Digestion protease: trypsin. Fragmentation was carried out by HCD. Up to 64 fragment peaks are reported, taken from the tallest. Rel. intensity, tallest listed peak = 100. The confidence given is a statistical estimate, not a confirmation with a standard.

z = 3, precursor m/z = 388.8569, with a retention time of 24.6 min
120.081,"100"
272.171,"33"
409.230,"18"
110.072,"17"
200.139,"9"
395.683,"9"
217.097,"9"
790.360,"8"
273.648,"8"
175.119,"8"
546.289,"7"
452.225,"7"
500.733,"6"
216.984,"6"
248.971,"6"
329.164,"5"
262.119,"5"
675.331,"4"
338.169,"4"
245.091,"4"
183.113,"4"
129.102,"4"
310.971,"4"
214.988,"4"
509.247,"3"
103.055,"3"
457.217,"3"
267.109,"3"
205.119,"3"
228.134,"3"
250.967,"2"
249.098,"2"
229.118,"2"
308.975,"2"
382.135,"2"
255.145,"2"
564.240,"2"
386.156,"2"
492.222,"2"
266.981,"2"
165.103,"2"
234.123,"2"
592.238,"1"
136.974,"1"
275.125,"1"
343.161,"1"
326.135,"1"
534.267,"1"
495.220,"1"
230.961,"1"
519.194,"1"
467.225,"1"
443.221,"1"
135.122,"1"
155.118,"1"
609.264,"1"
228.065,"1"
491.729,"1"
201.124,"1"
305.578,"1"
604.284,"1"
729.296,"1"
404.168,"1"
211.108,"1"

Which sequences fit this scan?
1. FNLDEHHPR	99%

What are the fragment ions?
imm. F (120.081) | y(2) (272.171) | y(3) (409.230) | imm. H (110.072) | internal NL-CO (200.139) | y(6)++ (395.683) | y(6) (790.360) | y(4)++ (273.648) | y(1) (175.119) | y(4) (546.289) | y(7)++ (452.225) | y(8)-NH3++ (500.733) | y(5)-H2O++ (329.164) | b(2) (262.119) | y(5) (675.331) | y(5)++ (338.169) | b(2)-NH3 (245.091) | y(8)++ (509.247) | internal EH (267.109) | y(3)++ (205.119) | internal NL (228.134) | internal EH-H2O (249.098) | internal LD (229.118) | internal DEH (382.135) | y(2)-NH3 (255.145) | internal EHH-H2O (386.156) | a(2) (234.123) | internal HH (275.125) | internal NLD (343.161) | internal LDEH (495.220) | internal DEHH (519.194) | y(7)-H2O++ (443.221) | internal LD-CO (201.124) | internal EHH (404.168)

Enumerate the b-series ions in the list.
b2.

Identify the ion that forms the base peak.
The peak at m/z 120.081 is assigned to imm. F, which represents the immonium ion of phenylalanine.